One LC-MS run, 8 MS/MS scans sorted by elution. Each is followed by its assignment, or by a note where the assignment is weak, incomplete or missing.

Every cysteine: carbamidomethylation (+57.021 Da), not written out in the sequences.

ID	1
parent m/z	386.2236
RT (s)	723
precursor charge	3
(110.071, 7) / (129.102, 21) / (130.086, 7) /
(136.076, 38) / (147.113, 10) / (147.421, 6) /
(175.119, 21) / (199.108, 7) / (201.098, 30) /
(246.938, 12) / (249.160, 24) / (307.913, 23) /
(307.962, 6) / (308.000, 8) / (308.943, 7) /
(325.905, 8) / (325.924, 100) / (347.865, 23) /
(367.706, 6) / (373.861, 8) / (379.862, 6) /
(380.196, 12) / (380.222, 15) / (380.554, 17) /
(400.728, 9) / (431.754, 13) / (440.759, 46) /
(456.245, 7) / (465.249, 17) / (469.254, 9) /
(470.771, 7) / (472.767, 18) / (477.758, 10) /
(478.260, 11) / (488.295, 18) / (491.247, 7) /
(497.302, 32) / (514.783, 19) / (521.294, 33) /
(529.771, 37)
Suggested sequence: YLSRQKPHK, 0.90
Molecular formula: C52H85N17O13 | Cleavages seen: 3 of 8
Explained peaks: 440.759: y7++ | 136.076: imm. Y | 497.302: y8++ | 249.160: a2 | 129.102: y1-H2O | 488.295: y8-H2O++ | 380.554: precursor-NH3+++ | 380.222: precursor-H2O+++ | 431.754: y7-H2O++ | 147.113: y1 | 130.086: y1-NH3 | 110.071: imm. H

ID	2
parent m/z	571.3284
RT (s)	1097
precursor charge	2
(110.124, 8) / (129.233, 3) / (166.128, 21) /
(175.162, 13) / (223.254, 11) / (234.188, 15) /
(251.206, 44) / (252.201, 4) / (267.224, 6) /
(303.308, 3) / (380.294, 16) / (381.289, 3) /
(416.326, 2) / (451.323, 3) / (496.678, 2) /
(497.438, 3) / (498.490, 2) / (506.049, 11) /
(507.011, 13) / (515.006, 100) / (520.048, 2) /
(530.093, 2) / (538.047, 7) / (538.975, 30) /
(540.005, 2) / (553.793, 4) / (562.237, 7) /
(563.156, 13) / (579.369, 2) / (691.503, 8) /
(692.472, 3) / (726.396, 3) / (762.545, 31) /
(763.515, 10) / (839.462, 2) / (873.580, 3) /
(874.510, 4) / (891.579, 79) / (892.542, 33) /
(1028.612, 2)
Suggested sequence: IHEAQFIKR, 0.60
Explained peaks: none

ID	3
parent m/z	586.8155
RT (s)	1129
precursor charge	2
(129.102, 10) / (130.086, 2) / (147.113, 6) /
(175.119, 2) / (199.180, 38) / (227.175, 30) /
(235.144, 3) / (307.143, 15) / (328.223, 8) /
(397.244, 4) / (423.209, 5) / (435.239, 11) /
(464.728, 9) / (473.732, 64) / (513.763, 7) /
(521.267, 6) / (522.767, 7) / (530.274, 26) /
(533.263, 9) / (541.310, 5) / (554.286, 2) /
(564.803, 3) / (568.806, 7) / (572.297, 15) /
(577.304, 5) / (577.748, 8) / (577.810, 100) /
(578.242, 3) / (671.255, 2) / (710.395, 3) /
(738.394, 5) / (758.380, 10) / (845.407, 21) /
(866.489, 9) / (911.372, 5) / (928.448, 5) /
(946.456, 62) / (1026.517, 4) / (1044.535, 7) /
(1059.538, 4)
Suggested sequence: LLTSWHKCK, 0.99
Molecular formula: C53H85N15O13S | Cleavages seen: 8 of 8
Explained peaks: 577.810: precursor-H2O++ | 473.732: y7++ | 946.456: y7 | 199.180: a2 | 227.175: b2 | 530.274: y8++ | 845.407: y6 | 307.143: y2 | 572.297: y4 | 435.239: y3 | 129.102: y1-H2O | 758.380: y5 | 464.728: y7-H2O++ | 866.489: b7 | 328.223: b3 | 513.763: b8++ | 521.267: y8-H2O++ | 147.113: y1 | 738.394: b6 | 423.209: y6++ | 928.448: y7-H2O | 1026.517: b8 | 397.244: b4-H2O | 1059.538: y8 | 710.395: a6 | 554.286: y4-H2O | 130.086: y1-NH3

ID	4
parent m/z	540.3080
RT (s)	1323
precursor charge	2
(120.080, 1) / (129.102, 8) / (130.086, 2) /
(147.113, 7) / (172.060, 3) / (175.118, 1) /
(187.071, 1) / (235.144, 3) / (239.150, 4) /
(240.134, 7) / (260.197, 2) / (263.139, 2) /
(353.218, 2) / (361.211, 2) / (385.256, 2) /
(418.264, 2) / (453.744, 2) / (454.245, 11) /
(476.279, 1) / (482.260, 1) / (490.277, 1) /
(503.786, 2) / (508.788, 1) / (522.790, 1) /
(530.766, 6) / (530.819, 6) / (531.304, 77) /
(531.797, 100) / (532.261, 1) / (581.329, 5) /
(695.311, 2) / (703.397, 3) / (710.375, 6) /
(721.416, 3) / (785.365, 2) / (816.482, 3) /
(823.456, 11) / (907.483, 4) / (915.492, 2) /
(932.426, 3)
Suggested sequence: QKIEYSALK, 0.99
Molecular formula: C49H82N12O15 | Cleavages seen: 7 of 8
Explained peaks: 531.797: precursor-NH3++ | 531.304: precursor-H2O++ | 823.456: y7 | 129.102: y1-H2O | 147.113: y1 | 240.134: b2-NH3 | 710.375: y6 | 581.329: y5 | 239.150: b2-H2O | 418.264: y4 | 130.086: y1-NH3 | 353.218: b3-NH3 | 260.197: y2 | 915.492: b8-H2O | 476.279: y8++ | 482.260: b4-NH3

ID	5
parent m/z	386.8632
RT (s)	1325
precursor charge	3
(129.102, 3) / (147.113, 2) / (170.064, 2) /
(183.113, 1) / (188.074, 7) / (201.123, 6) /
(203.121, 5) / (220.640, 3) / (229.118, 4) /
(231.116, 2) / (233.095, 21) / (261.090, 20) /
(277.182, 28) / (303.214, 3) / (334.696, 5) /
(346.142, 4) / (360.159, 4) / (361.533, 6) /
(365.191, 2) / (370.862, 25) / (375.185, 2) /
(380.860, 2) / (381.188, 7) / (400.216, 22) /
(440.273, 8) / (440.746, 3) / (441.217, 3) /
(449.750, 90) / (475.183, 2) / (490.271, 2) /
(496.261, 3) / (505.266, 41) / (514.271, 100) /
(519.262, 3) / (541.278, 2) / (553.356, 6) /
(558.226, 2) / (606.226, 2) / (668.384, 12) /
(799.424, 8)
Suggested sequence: MEVMDLHRK, 0.99
Molecular formula: C48H83N15O14S2 | Cleavages seen: 8 of 8
Explained peaks: 514.271: y8++ | 449.750: y7++ | 505.266: y8-H2O++ | 277.182: y4++ | 400.216: y6++ | 233.095: a2 | 261.090: b2 | 668.384: y5 | 440.273: y3 | 799.424: y6 | 381.188: precursor-NH3+++ | 201.123: EV-CO internal | 553.356: y4 | 334.696: y5++ | 203.121: VM-CO internal | 229.118: EV internal | 360.159: b3 | 346.142: VMD internal | 303.214: y2 | 129.102: y1-H2O | 440.746: y7-H2O++ | 220.640: y3++ | 606.226: b5 | 231.116: VM internal | 380.860: precursor-H2O+++ | 475.183: EVMD internal | 147.113: y1

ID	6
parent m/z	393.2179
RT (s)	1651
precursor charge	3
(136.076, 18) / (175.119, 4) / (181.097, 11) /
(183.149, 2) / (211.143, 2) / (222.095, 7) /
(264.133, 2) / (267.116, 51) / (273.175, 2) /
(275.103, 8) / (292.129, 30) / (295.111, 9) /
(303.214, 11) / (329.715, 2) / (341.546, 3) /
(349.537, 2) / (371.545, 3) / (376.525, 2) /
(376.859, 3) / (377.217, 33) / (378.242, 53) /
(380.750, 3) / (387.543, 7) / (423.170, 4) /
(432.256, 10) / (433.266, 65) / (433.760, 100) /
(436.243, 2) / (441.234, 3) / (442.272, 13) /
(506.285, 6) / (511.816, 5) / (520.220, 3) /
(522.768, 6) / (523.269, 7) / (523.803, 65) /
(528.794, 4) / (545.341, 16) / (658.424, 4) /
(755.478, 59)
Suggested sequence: MYQPLLEKR, 0.99
Molecular formula: C53H88N14O14S | Cleavages seen: 8 of 8
Explained peaks: 433.760: y7-NH3++ | 523.803: y8++ | 433.266: y7-H2O++ | 755.478: y6 | 378.242: y6++ | 267.116: a2 | 292.129: YQ internal | 136.076: imm. Y | 545.341: y4 | 442.272: y7++ | 303.214: y2 | 432.256: y3 | 295.111: b2 | 387.543: precursor-NH3+++ | 423.170: b3 | 175.119: y1 | 658.424: y5 | 520.220: b4 | 273.175: y4++ | 349.537: y8+++ | 264.133: YQ-CO internal | 329.715: y5++ | 211.143: PL internal | 183.149: PL-CO internal

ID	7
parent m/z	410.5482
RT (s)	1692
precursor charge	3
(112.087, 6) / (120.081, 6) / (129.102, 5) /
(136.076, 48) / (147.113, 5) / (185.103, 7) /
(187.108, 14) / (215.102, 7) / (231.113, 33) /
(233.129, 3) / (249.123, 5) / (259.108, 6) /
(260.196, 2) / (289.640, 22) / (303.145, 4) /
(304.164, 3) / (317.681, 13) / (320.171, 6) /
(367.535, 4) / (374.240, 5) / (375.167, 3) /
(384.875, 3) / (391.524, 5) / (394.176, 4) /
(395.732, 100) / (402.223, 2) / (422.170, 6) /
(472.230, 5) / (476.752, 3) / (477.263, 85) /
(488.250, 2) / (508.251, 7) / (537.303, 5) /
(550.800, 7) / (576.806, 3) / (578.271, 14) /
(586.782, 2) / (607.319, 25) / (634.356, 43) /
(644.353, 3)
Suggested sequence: EFYRPYNIK, 0.99
Molecular formula: C59H84N14O15 | Cleavages seen: 8 of 8
Explained peaks: 395.732: y6++ | 477.263: y7++ | 136.076: imm. Y | 634.356: y5 | 289.640: b4-H2O++ | 578.271: b4-H2O | 317.681: y5++ | 550.800: y8++ | 112.087: imm. R-NH3 | 120.081: imm. F | 422.170: b3-H2O | 259.108: b2-H2O | 320.171: YR internal | 129.102: y1-H2O | 147.113: y1 | 537.303: y4 | 374.240: y3 | 249.123: a2 | 367.535: y8+++ | 375.167: PYN internal | 488.250: PYNI internal | 260.196: y2

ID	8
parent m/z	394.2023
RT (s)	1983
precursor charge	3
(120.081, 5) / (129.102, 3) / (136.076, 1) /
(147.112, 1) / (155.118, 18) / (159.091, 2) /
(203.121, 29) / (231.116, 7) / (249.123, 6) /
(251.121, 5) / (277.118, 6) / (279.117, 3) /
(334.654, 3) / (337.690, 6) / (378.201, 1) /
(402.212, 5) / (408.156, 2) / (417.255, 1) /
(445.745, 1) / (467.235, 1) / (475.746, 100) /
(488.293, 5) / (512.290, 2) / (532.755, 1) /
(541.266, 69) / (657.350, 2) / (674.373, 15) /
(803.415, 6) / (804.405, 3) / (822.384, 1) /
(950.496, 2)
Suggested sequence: VMFEWARNK, 0.99
Molecular formula: C54H81N15O13S | Cleavages seen: 7 of 8
Explained peaks: 475.746: y7++ | 541.266: y8++ | 203.121: a2 | 674.373: y5 | 231.116: b2 | 803.415: y6 | 249.123: FE-CO internal | 277.118: FE internal | 337.690: y5++ | 251.121: MF-CO internal | 402.212: y6++ | 120.081: imm. F | 488.293: y4 | 279.117: MF internal | 129.102: y1-H2O | 657.350: y5-NH3 | 408.156: MFE internal | 159.091: imm. W | 417.255: y3 | 467.235: y7-NH3++ | 147.112: y1 | 532.755: y8-NH3++

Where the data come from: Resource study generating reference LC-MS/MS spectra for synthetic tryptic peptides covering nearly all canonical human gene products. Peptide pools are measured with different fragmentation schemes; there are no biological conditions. Conditions of this sample: run type: standard. Frag. method: HCD. These are synthetic peptides, not a digest.